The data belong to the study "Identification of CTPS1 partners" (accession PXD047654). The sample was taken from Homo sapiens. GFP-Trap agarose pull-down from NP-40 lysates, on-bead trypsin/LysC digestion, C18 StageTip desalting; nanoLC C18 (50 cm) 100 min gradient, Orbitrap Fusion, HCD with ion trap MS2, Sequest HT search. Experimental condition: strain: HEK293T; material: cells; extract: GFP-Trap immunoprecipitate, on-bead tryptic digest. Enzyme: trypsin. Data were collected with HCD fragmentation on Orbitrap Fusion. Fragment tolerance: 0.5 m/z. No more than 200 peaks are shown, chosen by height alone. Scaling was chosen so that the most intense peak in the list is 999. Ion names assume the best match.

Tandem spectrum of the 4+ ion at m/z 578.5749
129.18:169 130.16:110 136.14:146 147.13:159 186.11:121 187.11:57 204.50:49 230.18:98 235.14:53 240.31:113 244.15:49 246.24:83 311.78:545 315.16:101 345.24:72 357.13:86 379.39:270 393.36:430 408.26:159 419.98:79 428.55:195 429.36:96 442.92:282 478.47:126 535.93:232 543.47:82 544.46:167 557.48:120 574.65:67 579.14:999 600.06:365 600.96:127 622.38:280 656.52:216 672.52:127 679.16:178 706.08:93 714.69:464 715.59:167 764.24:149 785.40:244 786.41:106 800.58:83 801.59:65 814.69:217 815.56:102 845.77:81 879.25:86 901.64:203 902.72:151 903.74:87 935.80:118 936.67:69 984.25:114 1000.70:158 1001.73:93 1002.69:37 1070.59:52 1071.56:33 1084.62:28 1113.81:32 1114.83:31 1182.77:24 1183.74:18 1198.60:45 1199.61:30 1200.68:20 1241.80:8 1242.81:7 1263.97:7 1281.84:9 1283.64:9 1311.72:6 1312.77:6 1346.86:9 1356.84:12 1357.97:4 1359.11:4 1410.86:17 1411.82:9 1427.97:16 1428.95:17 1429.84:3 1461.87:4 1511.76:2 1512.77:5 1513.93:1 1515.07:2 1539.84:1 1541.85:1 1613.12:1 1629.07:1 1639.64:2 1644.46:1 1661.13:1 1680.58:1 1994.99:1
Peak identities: 147.13 = y1, 246.24 = y2, 345.24 = y3, 672.52 = y6, 800.58 = y7, 901.64 = y8, 1000.70 = y9, 1113.81 = y10, 557.48 = y10^2, 1241.80 = y11, 1356.84 = y12, 679.16 = y12^2, 1427.97 = y13, 714.69 = y13^2, 764.24 = y14^2, 845.77 = y15^2, 408.26 = b4, 622.38 = b6, 311.78 = b6^2, 785.40 = b7, 393.36 = b7^2, 442.92 = b8^2, 478.47 = b9^2, 1070.59 = b10, 535.93 = b10^2, 1198.60 = b11, 600.06 = b11^2, 1311.72 = b12, 656.52 = b12^2, 706.08 = b13^2, 1511.76 = b14, 984.25 = b18^2, 129.18 = y1-H2O, 136.14 = immonium Y, 786.41 = b7+i, 902.72 = y8+i, 1001.73 = y9+i, 1071.56 = b10+i, 1199.61 = b11+i, 1242.81 = y11+i, 1312.77 = b12+i, 1357.97 = y12+i, 1428.95 = y13+i
Leading candidate: GGRHVDYVADQIVTKLVDVVK
Reliability: 99%
Elemental formula: C103H171N29O31; Precursor error: +0.4 ppm; Intensity explained: 59%; Bond coverage: 14 of 20; Organism: Homo sapiens; Order not shown by the fragments: G1-H4, V5-D6, L16-D18